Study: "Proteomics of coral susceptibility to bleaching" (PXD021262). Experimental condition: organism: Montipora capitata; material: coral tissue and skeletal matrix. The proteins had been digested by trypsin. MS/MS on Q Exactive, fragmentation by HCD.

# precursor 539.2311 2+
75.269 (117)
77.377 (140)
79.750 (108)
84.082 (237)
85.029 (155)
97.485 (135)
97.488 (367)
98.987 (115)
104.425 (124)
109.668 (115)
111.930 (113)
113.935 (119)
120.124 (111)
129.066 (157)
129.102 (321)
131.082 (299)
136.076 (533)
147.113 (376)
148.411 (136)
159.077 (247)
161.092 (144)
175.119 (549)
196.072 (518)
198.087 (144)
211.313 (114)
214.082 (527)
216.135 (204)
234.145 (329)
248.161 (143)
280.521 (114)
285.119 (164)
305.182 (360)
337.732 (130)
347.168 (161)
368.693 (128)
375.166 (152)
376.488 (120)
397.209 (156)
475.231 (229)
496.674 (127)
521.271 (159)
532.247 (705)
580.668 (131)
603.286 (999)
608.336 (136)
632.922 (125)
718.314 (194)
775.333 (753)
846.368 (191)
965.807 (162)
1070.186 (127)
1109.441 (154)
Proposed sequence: GSSAGDAGGAGDR, 90%
Elemental formula: C39H64N16O20; Calculated monoisotopic mass: 1076.4483 Da; Precursor mass error: -0.6 ppm; Intensity explained: 36%; Stretches of unproven order: G1-S3, G9-A10, G11-D12
Ions assigned:
175.119  y1
214.082  b3-H2O
285.119  b4-H2O
347.168  y3
475.231  y5
532.247  y6
603.286  y7
718.314  y8
775.333  y9
846.368  y10